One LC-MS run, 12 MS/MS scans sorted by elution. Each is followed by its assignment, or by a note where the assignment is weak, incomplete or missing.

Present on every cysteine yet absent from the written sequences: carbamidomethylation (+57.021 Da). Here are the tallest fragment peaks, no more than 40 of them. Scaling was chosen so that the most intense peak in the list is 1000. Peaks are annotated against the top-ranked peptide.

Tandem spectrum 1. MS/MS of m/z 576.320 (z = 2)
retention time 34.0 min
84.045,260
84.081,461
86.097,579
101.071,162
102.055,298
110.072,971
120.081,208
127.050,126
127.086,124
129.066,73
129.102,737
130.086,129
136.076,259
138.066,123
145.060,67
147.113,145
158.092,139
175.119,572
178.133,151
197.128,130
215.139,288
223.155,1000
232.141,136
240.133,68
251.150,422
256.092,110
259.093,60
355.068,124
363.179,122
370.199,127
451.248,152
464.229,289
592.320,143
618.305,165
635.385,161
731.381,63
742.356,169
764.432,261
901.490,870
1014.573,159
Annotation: 175.119 = y1 +R; 731.381 = y6; 901.490 = y8 +VA; 451.248 = y8++; 1014.573 = y9 +L; 251.150 = b2 +HL; 158.092 = y1-NH3; 223.155 = a2; 129.066 = internal AG; 84.045 = imm. E-H2O; 86.097 = imm. L/I; 101.071 = imm. Q; 102.055 = imm. E; 110.072 = imm. H
Match: HLVAGQK(carb)EAR 35% / something else 65%

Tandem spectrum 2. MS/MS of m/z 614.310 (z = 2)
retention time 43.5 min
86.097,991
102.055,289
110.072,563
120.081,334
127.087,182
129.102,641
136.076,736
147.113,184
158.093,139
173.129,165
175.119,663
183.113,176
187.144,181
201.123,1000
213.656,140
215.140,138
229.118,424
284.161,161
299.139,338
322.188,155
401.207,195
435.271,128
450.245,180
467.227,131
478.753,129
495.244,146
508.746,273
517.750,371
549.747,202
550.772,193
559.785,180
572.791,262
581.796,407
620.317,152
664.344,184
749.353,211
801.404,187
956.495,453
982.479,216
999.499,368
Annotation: 175.119 = y1 +R; 322.188 = y2 +F; 450.245 = y3 +Q; 999.499 = y8; 229.118 = b2 +VE; 158.093 = y1-NH3; 982.479 = y8-NH3; 201.123 = a2; 102.055 = imm. E; 120.081 = imm. F
Match: VESGSFK(carb)QFR 35% / something else 65%

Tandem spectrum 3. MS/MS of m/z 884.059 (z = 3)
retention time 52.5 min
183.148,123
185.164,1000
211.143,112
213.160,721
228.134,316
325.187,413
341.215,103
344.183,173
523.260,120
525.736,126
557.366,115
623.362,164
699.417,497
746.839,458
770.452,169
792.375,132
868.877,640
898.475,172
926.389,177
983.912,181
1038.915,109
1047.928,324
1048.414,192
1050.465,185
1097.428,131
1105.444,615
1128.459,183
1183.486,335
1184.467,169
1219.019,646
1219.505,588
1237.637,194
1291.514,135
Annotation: 792.375 = y7; 1050.465 = y9 +EE; 525.736 = y9++; 746.839 = y13++; 868.877 = y15++ +ED; 926.389 = y16++ +D; 1047.928 = y18++ +EN; 1105.444 = y19++ +D; 1183.486 = y21++ +GV; 1219.019 = y22++ +A; 213.160 = b2 +VL; 341.215 = b4 +AG; 1038.915 = y18-H2O++; 185.164 = a2; 228.134 = internal AGV
Match: VLAGVDENDEDVVEDEEGMGRSER picked at isotope +1 90%

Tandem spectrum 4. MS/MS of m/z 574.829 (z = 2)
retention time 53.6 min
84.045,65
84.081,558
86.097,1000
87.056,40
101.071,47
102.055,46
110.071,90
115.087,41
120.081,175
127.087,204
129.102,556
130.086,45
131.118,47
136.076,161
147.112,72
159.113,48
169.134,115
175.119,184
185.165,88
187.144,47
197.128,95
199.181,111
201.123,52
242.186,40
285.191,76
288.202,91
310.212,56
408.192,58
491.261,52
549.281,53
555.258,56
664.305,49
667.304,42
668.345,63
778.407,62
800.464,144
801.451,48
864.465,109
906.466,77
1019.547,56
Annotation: 175.119 = y1 +R; 288.202 = y2 +I; 778.407 = y6; 906.466 = y7 +Q; 1019.547 = y8 +L; 242.186 = b2 +KL; 84.045 = imm. E-H2O; 84.081 = imm. K-NH3; 86.097 = imm. L/I; 101.071 = imm. Q; 102.055 = imm. E; 120.081 = imm. F
Match: KLQDVFEIR picked at isotope +1 85% / something else 15%

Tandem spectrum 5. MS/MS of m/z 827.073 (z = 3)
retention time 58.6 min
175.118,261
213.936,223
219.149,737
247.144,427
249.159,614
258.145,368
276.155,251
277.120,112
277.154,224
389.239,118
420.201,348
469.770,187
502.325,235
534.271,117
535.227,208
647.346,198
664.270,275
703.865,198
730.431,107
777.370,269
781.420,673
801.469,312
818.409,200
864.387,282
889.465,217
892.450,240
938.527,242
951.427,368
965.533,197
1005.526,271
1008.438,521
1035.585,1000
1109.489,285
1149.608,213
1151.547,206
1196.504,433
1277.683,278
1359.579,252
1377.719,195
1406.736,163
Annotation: 175.118 = y1 +R; 420.201 = y3 +MN; 535.227 = y4 +D; 664.270 = y5 +E; 864.387 = y7 +SL; 951.427 = y8 +S; 1008.438 = y9 +G; 1109.489 = y10 +T; 1359.579 = y12 +YS; 277.154 = b2 +YL; 892.450 = b8; 1005.526 = b9 +I; 818.409 = b7-NH3; 249.159 = a2
Match: YLSNKQTGILYSTGSSLEDMNR picked at isotope +2 99%

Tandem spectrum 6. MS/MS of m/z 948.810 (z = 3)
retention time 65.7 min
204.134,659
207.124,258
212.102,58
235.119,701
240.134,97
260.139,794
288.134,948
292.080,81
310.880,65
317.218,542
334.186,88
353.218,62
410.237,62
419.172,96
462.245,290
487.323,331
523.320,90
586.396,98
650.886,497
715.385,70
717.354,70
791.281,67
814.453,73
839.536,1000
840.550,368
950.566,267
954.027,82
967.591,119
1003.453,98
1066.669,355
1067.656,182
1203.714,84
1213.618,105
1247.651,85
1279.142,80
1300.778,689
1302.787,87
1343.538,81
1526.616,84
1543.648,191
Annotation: 204.134 = y2 +GK; 317.218 = y3 +L; 487.323 = y5 +GI; 586.396 = y6 +V; 839.536 = y9 +PGV; 967.591 = y10 +Q; 1066.669 = y11 +V; 1203.714 = y12 +H; 1300.778 = y13 +P; 650.886 = y13++; 954.027 = y18++; 288.134 = b2 +TW; 419.172 = b3 +M; 1343.538 = b10; 1543.648 = b12 +TV; 950.566 = y10-NH3; 791.281 = b6-H2O; 1526.616 = b12-NH3; 260.139 = a2; 207.124 = internal PH-CO; 235.119 = internal PH; 292.080 = internal MC; 334.186 = internal VPH; 353.218 = internal PGVV; 410.237 = internal PGVVG; 462.245 = internal PHVQ; 523.320 = internal PGVVGI
Match: TWMCTEQKYDTVPHVQPGVVGILGK picked at isotope +1 80% / TWMCTEQ(deam)KYDTVPHVQPGVVGILGK 5%

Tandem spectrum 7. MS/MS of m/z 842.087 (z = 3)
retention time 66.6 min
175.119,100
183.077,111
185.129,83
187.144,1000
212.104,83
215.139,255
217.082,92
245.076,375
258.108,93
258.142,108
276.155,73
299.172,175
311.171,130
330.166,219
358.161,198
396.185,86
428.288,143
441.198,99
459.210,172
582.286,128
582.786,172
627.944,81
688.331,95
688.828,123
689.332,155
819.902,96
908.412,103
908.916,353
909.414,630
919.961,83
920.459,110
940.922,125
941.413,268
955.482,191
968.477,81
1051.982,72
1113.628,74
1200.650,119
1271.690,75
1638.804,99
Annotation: no assignments
Match: unknown

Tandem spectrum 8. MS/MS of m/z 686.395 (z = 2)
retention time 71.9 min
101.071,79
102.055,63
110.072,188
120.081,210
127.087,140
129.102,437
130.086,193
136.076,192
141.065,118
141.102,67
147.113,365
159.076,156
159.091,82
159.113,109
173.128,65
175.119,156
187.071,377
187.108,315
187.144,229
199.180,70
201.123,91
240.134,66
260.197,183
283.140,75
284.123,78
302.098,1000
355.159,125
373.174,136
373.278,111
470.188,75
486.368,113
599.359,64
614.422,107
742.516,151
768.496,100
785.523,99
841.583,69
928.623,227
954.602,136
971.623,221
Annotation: 147.113 = y1 +K; 260.197 = y2 +I; 373.278 = y3 +L; 486.368 = y4 +L; 614.422 = y5 +Q; 785.523 = y6 +K(carb); 971.623 = y8 +SV; 187.071 = b2 +AD; 302.098 = b3 +D; 129.102 = y1-H2O; 130.086 = y1-NH3; 768.496 = y6-NH3; 954.602 = y8-NH3; 470.188 = b5-H2O; 159.076 = a2; 159.113 = internal VS-CO; 187.108 = internal VS; 101.071 = imm. Q
Match: ADDVSVK(carb)QLLIK 90%

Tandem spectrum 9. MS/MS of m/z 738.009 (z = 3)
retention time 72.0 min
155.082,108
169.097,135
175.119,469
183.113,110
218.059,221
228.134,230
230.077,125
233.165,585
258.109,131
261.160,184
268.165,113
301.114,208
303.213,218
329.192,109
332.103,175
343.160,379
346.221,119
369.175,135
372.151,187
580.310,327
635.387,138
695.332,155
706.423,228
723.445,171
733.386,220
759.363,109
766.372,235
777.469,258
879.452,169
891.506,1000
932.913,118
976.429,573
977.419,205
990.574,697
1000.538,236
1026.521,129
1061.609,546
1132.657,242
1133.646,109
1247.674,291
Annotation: 175.119 = y1 +R; 580.310 = y4 +YIE; 695.332 = y5 +D; 766.372 = y6 +A; 879.452 = y7 +L; 932.913 = y16++; 976.429 = y17++ +S; 261.160 = b2 +FL; 233.165 = a2
Match: FLSSNSDTEQTTLADYIER + a sodium ion in place of a proton (+21.982 Da) (site open) 40% / something else 60%

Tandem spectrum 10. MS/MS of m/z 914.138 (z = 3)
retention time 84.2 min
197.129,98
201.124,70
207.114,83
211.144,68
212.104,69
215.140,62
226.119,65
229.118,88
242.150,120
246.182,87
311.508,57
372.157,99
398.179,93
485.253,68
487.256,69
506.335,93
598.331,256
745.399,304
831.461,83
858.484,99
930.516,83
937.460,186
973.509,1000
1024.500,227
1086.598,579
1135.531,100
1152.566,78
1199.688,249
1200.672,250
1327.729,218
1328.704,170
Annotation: 246.182 = y2 +VK; 506.335 = y4 +FI; 937.460 = y8; 1024.500 = y9 +S; 1152.566 = y10 +Q; 485.253 = b4; 598.331 = b5 +L; 745.399 = b6 +F; 858.484 = b7 +I; 973.509 = b8 +D; 487.256 = b8++; 1086.598 = b9 +L; 1199.688 = b10 +I; 1327.729 = b11 +Q; 1135.531 = y10-NH3; 201.124 = internal ID-CO; 229.118 = internal ID; 242.150 = internal IQ
Match: NRDVLFIDLIQLM(ox)QSSDNDFIVK picked at isotope +1 95%

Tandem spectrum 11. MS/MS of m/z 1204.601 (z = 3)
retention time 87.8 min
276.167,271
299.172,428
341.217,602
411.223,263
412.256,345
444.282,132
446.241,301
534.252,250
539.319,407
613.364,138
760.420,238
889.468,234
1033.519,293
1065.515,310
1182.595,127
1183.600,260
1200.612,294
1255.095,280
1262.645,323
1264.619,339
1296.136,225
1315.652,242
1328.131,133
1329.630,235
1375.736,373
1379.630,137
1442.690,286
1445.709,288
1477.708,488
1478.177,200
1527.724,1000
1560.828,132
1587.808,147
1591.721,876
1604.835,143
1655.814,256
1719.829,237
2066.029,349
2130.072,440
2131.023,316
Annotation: 276.167 = y2 +TR; 534.252 = y4 +EE; 760.420 = y6 +LI; 889.468 = y7 +E; 1264.619 = y10 +M(ox)EV; 1379.630 = y11 +D; 1591.721 = y13 +PD; 1719.829 = y14 +K; 1065.515 = y18++; 1328.131 = y22++; 1477.708 = y25++ +AN(deam)L; 341.217 = b3 +LNL; 412.256 = b4 +A; 1200.612 = y10-CH4SO; 1527.724 = y13-CH4SO; 1655.814 = y14-CH4SO; 2066.029 = y18-CH4SO; 1033.519 = y18-CH4SO++; 1296.136 = y22-CH4SO++; 1445.709 = y25-CH4SO++; 299.172 = internal NLA; 411.223 = internal PALE; 446.241 = internal NLAF; 539.319 = internal PALEK
Match: LNLAFVAN(deam)LFNTYPALEKPDDM(ox)EVELIEETR 65% / LNLAFVANLFN(deam)TYPALEKPDDM(ox)EVELIEETR 20% / something else 15%

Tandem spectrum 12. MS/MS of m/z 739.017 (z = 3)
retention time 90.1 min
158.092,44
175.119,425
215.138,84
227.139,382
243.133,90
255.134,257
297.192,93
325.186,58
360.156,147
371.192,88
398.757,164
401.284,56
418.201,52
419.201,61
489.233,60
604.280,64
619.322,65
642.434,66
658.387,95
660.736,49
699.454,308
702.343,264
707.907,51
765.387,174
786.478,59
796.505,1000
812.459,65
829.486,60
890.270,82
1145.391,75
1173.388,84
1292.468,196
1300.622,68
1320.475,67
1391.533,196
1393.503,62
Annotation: 175.119 = y1 +R; 642.434 = y6; 699.454 = y7 +G; 796.505 = y8 +P; 398.757 = y8++; 890.270 = b7; 1173.388 = b9 +PW; 1320.475 = b10 +F; 158.092 = y1-NH3; 1292.468 = a10; 325.186 = internal PGGL
Match: VGECMCMPWFVPGGLLALR with a sodium ion in place of a proton (+21.982 Da); the site is not settled 40% / something else 60%

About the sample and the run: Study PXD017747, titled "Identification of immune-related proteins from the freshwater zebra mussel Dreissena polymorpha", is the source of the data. Sample origin: Dreissena polymorpha. Hemolymph centrifuged into hemocytes (Tri-reagent extraction) and plasma (acetone precipitation); short SDS-PAGE migration, single band, trypsin digestion; nanoLC C18 90 min gradient, Q Exactive HF data-dependent Top20, spectral counting. For digestion, trypsin was used. Instrument = Q Exactive HF.